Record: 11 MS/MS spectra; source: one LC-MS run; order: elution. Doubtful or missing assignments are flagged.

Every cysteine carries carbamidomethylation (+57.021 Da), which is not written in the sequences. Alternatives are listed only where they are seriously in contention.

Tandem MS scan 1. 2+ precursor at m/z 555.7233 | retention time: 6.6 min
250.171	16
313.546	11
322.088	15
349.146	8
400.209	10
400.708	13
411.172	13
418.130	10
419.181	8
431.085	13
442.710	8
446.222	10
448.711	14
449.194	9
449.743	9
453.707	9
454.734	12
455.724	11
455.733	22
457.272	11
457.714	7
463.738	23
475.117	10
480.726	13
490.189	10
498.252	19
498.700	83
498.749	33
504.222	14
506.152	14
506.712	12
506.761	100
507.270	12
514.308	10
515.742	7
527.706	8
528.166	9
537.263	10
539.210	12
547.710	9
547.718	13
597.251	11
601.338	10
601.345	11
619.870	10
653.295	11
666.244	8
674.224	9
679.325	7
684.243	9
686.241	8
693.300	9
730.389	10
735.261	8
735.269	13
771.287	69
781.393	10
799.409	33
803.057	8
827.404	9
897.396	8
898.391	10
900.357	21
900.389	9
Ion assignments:
684.243 → y4
771.287 → y5 +S
498.700 → y7²⁺ +PQ
693.300 → b7
666.244 → y4-H2O
490.189 → y7-NH3²⁺
539.210 → b6-NH3
Proposed sequence: GGPQSEHY(ph)R - near certain, 99%

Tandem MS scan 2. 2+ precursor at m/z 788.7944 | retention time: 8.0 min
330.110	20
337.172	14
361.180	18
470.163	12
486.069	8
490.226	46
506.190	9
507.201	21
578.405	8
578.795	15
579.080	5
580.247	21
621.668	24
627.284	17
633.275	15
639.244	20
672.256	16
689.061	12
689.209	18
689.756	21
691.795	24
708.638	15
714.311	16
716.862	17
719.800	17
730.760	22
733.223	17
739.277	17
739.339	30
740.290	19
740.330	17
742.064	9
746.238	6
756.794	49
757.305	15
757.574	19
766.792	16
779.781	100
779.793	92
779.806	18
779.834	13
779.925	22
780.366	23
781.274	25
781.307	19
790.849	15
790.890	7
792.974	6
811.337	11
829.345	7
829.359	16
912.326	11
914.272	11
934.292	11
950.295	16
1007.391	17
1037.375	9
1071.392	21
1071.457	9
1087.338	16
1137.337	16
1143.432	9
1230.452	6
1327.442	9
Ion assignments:
361.180 → y3 +EGR
490.226 → y4 +E
627.284 → y5 +H
714.311 → y6 +S
1071.392 → y8 +Y(ph)N
506.190 → b5
950.295 → b8 +Y(ph)NS
1087.338 → b9 +H
811.337 → y7-NH3
330.110 → b3-H2O
1327.442 → b11-H2O
756.794 → prec-CH4SO²⁺
779.781 → prec-H2O²⁺
Proposed sequence: EAM(ox)SAY(ph)NSHEEGR - very likely, 90%

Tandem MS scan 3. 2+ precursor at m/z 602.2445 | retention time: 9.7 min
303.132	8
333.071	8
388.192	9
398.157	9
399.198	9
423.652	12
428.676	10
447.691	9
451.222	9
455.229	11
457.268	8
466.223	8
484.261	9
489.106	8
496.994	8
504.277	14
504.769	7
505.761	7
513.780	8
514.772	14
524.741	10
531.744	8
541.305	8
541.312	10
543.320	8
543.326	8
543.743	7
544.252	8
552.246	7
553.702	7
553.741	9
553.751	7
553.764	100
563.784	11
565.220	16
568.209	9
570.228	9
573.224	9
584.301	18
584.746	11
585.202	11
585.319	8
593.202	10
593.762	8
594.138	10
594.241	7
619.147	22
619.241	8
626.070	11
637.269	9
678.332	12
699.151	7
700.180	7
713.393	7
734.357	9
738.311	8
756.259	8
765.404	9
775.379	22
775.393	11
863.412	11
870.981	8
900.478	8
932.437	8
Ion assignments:
678.332 → y6
775.379 → y7 +P
388.192 → y7²⁺
756.259 → b7
466.223 → y9-H3PO4²⁺
Proposed sequence: SSSS(ph)PTEATEK - toss-up, 60%; or SSS(ph)SPTEATEK - long shot, 15%; or SS(ph)SSPTEATEK - long shot, 5%
These differ only in where the modification sits.

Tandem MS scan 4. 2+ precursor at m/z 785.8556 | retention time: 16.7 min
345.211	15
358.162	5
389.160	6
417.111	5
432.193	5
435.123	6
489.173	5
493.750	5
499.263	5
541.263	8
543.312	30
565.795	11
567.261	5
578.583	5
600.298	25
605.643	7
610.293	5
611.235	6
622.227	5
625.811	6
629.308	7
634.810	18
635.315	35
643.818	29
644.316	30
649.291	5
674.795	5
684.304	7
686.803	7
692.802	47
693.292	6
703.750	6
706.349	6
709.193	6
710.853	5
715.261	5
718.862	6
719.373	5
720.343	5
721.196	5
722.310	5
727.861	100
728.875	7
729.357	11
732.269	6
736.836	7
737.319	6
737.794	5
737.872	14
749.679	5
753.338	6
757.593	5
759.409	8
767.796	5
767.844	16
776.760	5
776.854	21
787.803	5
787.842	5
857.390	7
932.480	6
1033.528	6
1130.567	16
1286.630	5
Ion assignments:
345.211 → y3 +PTK
543.312 → y5 +PT
932.480 → y9
1033.528 → y10 +T
1130.567 → y11 +P
565.795 → y11²⁺
649.291 → y12²⁺ +S(ph)
692.802 → y13²⁺ +S
600.298 → y12-H3PO4²⁺
1286.630 → y13-H3PO4
643.818 → y13-H3PO4²⁺
541.263 → b6-H3PO4
776.854 → prec-H2O²⁺
644.316 → y13-H3PO4²⁺ iso1
Proposed sequence: SVSS(ph)PTSSNTPTPTK - near certain, 99%

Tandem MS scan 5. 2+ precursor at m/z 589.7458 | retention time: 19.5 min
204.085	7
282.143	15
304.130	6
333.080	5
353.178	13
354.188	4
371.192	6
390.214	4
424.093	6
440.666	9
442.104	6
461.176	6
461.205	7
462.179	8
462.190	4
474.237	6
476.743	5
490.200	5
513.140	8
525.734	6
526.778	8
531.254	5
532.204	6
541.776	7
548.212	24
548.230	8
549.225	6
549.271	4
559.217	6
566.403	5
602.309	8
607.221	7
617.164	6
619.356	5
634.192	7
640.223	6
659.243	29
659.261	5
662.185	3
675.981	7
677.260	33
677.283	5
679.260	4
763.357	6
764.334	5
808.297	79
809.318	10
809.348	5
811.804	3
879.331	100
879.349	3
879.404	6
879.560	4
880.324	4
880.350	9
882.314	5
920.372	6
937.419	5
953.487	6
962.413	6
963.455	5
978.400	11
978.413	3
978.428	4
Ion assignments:
461.176 → y3 +Y(ph)AK
548.212 → y4 +S
677.260 → y5 +E
808.297 → y6 +M
879.331 → y7 +A
978.400 → y8 +V
371.192 → b4
659.243 → y5-H2O
282.143 → b3-H2O
353.178 → b4-H2O
Proposed sequence: EAVAMESY(ph)AK - near certain, 99%

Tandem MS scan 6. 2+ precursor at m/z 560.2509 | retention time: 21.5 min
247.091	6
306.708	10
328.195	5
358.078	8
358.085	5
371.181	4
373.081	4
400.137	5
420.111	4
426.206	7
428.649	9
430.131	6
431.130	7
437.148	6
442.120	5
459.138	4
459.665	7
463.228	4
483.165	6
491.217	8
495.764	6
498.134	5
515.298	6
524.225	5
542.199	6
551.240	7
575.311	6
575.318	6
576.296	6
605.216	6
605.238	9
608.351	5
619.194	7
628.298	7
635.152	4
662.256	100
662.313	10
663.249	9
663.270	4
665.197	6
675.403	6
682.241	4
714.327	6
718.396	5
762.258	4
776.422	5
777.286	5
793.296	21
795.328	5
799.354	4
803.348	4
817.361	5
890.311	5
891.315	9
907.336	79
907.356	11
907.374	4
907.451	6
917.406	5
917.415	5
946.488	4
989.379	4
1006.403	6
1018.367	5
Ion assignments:
605.238 → y5
662.256 → y6 +G
793.296 → y7 +M
907.336 → y8 +N
1006.403 → y9 +V
890.311 → y8-NH3
989.379 → y9-NH3
551.240 → prec-H2O²⁺
358.078 → internal-GGY(ph)
Proposed sequence: LVNMGGY(ph)TGK - near certain, 99%

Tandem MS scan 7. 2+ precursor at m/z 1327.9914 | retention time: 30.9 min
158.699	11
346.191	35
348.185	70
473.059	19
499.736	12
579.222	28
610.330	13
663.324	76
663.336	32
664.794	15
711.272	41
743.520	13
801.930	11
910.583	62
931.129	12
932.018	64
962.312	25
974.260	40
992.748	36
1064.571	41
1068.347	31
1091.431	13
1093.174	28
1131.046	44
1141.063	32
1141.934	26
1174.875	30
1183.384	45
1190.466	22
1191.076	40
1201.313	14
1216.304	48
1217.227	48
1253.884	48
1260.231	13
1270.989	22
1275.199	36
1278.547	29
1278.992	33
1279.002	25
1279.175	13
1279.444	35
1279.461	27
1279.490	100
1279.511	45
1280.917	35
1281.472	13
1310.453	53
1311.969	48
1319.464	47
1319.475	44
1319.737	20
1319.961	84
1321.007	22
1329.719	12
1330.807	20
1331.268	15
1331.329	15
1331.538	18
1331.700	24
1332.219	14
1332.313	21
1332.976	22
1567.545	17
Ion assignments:
663.324 → y7
1091.431 → y11
711.272 → b7
1068.347 → b10 +GY(ph)G
1279.444 → b13 +GGP
579.222 → b6-H2O
1279.002 → prec-H3PO4²⁺
1319.475 → prec-NH3²⁺
Proposed sequence: GFGDGYNGY(ph)GGGPGGGNFGGS(ph)PGYGGGR - toss-up, 60%

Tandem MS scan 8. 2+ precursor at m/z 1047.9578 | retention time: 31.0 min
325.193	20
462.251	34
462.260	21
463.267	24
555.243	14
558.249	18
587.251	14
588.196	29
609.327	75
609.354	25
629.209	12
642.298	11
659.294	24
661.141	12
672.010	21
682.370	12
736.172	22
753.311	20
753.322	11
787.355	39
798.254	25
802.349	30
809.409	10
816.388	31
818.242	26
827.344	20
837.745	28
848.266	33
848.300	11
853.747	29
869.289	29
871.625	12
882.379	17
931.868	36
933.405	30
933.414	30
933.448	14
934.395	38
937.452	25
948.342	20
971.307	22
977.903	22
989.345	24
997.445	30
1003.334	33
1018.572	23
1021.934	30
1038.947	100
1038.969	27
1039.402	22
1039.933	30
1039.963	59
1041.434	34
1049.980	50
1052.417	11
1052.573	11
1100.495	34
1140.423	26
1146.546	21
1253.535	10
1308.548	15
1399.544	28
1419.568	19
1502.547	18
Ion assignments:
462.260 → y4
609.327 → y5 +F
809.409 → y7 +EA
937.452 → y8 +Q
1308.548 → y11 +GAY(ph)
933.405 → y16²⁺
659.294 → b6
787.355 → b7 +Q
1419.568 → y12-NH3
753.322 → y13-H2O²⁺
325.193 → b3-H2O
555.243 → b5-NH3
827.344 → b8-NH3
1140.423 → b10-H2O
1038.947 → prec-H2O²⁺
Proposed sequence: QTIDNSQGAY(ph)QEAFDISK - very likely, 90%

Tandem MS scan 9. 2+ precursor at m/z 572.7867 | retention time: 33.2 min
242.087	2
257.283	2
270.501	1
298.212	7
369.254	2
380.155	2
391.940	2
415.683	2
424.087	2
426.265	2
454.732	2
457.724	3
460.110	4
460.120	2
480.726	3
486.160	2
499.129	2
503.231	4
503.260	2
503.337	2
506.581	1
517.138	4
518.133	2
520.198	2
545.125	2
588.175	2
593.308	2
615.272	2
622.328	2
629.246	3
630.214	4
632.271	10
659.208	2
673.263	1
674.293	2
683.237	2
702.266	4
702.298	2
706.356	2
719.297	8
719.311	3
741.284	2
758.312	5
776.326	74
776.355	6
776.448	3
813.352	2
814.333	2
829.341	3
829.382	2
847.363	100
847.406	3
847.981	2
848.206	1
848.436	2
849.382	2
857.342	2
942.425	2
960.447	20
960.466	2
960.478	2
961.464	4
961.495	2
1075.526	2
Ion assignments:
776.326 → y6
847.363 → y7 +A
960.447 → y8 +L
480.726 → y8²⁺
298.212 → b3 +LAL
369.254 → b4 +A
758.312 → y6-H2O
380.155 → y6-NH3²⁺
942.425 → y8-H2O
Proposed sequence: LALASLGY(ph)EK - very likely, 90%

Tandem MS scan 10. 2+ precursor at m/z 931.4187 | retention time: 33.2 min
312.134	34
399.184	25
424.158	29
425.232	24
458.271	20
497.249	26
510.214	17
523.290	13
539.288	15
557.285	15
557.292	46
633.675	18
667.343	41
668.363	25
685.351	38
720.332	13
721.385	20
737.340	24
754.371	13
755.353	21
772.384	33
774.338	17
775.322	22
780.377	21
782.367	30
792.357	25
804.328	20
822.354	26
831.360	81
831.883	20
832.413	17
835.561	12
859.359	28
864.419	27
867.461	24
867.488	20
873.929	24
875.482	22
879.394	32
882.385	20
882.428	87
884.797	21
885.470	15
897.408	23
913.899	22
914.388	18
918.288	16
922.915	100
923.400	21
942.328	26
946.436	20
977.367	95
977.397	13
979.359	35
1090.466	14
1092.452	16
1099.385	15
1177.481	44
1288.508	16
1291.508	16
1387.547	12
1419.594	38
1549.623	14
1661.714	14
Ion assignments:
977.367 → y8
1177.481 → y10 +SL
1419.594 → y12 +NQ
1661.714 → y14 +LE
831.360 → y14²⁺
557.292 → b5
685.351 → b6 +Q
772.384 → b7 +S
885.470 → b8 +L
792.357 → y7-H3PO4
879.394 → y8-H3PO4
1288.508 → y11-NH3
782.367 → y14-H3PO4²⁺
822.354 → y14-H2O²⁺
539.288 → b5-H2O
667.343 → b6-H2O
754.371 → b7-H2O
755.353 → b7-NH3
867.461 → b8-H2O
882.428 → prec-H3PO4²⁺
Proposed sequence: SLLENQSLSSSCES(ph)LK - long shot, 35%; or SLLENQSLSSS(ph)CESLK - long shot, 30%; or SLLENQSLSS(ph)SCESLK - long shot, 25%
These differ only in where the modification sits.

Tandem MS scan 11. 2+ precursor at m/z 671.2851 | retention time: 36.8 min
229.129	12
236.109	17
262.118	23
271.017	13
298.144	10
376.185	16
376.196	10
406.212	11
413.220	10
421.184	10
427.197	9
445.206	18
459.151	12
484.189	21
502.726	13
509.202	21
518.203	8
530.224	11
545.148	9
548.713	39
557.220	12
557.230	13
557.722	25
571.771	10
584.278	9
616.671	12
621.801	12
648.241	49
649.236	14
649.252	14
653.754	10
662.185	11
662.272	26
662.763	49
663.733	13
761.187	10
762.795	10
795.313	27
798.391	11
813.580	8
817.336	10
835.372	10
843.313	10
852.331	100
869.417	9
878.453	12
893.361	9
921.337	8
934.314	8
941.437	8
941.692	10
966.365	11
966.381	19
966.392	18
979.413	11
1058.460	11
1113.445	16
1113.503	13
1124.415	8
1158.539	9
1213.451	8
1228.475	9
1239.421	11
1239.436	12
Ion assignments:
648.241 → y4
795.313 → y5 +F
852.331 → y6 +G
966.365 → y7 +N
1113.445 → y8 +F
557.220 → y8²⁺
1228.475 → y9 +D
376.185 → b3 +LDF
548.713 → y8-NH3²⁺
530.224 → b5-NH3
662.272 → prec-H2O²⁺
662.763 → prec-NH3²⁺
Proposed sequence: LDFNGFY(ph)TER - very likely, 90%

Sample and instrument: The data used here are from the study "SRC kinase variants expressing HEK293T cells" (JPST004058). Source organism: Homo sapiens. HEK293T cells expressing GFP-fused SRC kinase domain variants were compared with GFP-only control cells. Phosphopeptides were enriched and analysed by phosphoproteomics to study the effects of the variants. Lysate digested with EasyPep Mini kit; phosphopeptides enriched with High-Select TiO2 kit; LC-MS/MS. Sample details: strain: HEK293T; material: cell lysate; extract: TiO2 phosphopeptide enrichment. The peptides come from proteins digested with trypsin.